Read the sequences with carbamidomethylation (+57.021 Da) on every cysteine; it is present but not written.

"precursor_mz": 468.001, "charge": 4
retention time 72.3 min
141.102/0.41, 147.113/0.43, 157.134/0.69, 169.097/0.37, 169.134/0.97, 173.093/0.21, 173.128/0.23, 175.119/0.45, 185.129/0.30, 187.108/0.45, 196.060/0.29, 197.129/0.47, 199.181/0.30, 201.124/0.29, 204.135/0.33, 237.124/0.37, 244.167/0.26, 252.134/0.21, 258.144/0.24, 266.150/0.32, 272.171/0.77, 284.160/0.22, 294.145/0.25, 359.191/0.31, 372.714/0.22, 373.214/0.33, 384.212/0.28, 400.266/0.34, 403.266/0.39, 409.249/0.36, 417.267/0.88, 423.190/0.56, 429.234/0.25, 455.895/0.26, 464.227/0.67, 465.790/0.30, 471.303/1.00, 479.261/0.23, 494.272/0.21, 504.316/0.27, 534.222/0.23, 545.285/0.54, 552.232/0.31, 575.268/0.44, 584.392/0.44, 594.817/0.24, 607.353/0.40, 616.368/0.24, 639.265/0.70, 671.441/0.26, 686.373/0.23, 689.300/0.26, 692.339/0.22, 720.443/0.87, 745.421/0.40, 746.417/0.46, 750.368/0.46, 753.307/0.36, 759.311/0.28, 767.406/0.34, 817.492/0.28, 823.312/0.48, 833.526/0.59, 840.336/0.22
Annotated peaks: 147.113 [y1 +K], 423.190 [y3 +M(ox)E], 552.232 [y4 +E], 639.265 [y5 +S], 753.307 [y6 +N], 840.336 [y7 +S], 575.268 [y10^2 +IPV], 494.272 [b4], 607.353 [b5 +L], 720.443 [b6 +L], 833.526 [b7 +I], 417.267 [b7^2], 465.790 [b8^2 +P], 258.144 [y2-H2O], 359.191 [y3-CH4SO], 534.222 [y4-H2O], 823.312 [y7-NH3], 266.150 [PVS-H2O internal], 284.160 [PVS internal], 479.261 [DHLL internal]
Candidate: LKDHLLIPVSNSEM(ox)EK 0.99
Modified residues: oxidation on M14 | Elemental formula: C81H137N21O27S | Theoretical neutral mass: 1867.9713 Da | Explained intensity: 33% | Cleavages seen: 11 of 15 | Species: Rattus norvegicus | Precursor neutral mass: 1867.975 Da

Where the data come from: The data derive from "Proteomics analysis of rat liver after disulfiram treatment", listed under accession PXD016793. The sample material stems from Rattus norvegicus. Conditions of this sample: strain: Sprague-Dawley; material: liver; treatment: none (standard diet alone); dose: 0 mg/kg body weight; medium: standard diet; time: 12 weeks. Proteolytic enzyme: trypsin. Acquired on Q Exactive with HCD.